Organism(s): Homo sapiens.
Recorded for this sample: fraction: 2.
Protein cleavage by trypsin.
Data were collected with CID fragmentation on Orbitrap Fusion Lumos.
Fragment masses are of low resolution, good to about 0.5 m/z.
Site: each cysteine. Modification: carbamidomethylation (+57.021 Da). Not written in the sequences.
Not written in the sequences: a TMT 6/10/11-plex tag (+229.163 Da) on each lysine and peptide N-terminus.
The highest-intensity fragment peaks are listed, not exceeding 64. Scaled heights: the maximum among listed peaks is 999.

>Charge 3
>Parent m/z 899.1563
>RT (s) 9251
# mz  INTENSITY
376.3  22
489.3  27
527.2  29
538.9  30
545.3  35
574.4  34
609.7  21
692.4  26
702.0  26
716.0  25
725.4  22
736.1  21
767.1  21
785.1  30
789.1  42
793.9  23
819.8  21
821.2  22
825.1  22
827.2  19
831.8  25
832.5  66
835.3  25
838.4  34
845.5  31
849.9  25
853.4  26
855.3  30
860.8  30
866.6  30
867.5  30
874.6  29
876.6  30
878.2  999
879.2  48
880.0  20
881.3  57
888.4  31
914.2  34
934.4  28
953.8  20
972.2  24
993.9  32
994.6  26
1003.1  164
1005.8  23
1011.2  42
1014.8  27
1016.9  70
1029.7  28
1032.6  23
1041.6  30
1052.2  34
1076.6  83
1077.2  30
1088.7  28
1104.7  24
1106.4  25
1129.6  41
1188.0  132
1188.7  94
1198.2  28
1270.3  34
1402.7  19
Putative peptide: AGYTPIMLAALAAVEAEKDM[+15.9949]R
Estimated confidence: 0.90
Lower-ranked matches: none found
Modified residues: oxidation on M20 | Molecular formula: C113[13C]8H201N27[15N]2O35S2 | Monoisotopic mass: 2694.4490 Da | Precursor error: -0.7 ppm | Explained intensity: 43% | Bonds covered: 6 of 20 | Protein's organism: Homo sapiens | Precursor neutral mass: 2694.447 Da
Peak labels: b16-18^2+ at 878.2, b19^2+ at 1188.0, b8 at 1076.6, b6 at 832.5, b9-18 at 1129.6, y20^2+ at 1198.2, y6 at 994.6, b12 at 1402.7